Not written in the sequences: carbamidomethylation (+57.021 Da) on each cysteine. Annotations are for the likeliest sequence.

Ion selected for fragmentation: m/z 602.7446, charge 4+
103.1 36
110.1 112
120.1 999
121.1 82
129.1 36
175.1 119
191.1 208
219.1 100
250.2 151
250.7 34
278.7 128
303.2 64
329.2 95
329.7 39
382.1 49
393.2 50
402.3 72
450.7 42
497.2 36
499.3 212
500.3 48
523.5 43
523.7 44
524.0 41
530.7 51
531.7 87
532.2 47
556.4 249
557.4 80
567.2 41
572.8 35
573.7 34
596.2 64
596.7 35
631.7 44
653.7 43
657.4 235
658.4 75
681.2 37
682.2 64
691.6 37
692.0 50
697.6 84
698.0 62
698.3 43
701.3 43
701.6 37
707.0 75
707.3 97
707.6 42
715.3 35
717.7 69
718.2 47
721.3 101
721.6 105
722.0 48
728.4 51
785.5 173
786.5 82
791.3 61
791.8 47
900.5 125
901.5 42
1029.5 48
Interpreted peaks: no ion series assigned
Candidates, best first: unassigned
Measured neutral mass: 2406.949 Da

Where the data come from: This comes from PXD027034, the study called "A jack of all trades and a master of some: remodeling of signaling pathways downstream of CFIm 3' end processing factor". Source species: Homo sapiens. Conditions of this sample: material: cultured cells (cell line). The measurements were made on Q Exactive HF. Fragment masses are of low resolution, good to about 0.5 m/z.